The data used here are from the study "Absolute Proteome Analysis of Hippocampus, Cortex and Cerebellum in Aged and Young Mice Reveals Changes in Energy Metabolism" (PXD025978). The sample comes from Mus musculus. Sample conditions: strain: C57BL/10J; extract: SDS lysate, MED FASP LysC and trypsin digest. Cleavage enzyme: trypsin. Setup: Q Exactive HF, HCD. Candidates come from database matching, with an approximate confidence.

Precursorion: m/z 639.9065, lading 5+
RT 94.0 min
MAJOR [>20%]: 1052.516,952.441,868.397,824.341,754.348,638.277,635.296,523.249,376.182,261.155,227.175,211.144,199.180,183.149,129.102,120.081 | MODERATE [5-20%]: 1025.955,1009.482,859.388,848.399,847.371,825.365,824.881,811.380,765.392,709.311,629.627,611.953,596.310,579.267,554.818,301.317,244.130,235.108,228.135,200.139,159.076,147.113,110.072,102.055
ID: LLPLEEYYRFHEFHSPALEDADFDNK (90%)
Mods: none
Molecular formula: C148H207N35O45
Monoisotopic mass: 3194.4985 Da
Source protein: EH domain-containing protein 3 (Ehd3, Q9QXY6)
Position in protein: 33-58
Species: Mus musculus
Neutral mass: 3194.496 Da
Ion assignments:
102.055	Imm-E
110.072	Imm-H
120.081	Imm-F
129.102	y1-H2O
147.113	y1
183.149	internal-LP-CO
199.180	a2
211.144	internal-LP
227.175	b2
244.130	y2-NH3
261.155	y2
376.182	y3
523.249	y4
638.277	y5
709.311	y6
824.341	y7